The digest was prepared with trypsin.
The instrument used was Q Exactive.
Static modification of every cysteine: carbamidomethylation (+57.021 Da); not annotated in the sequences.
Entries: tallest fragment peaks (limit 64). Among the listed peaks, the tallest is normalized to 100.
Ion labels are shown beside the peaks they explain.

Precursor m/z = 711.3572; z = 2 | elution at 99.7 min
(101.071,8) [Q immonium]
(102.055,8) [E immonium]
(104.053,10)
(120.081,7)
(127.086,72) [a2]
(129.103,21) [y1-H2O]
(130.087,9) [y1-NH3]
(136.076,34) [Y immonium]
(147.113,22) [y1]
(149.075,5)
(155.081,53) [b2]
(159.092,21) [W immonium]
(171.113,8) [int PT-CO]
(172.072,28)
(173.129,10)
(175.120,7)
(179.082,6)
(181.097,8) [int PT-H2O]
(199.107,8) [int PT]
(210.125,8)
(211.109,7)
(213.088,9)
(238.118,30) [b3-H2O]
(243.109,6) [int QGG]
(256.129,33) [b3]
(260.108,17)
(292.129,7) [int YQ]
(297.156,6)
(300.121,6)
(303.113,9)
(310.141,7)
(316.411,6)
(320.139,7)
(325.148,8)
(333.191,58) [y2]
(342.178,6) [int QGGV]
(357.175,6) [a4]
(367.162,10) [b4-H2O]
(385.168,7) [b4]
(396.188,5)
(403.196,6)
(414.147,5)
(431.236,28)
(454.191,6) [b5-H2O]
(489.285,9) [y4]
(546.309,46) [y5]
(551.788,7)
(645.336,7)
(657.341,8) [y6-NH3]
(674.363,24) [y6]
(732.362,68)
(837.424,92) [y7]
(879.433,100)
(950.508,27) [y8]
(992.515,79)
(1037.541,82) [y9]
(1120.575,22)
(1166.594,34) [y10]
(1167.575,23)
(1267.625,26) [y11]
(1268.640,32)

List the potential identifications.
GPTESIYQGGVWK - confident, 99%
Looks chimeric with: GNMQLFSVDQQR (2+, m/z 711.84): 172.07 -> b2, 175.12 -> y1, 303.11 -> b3, 431.24 -> y3, 732.36 -> y6, 879.43 -> y7, 992.52 -> y8, 1120.58 -> y9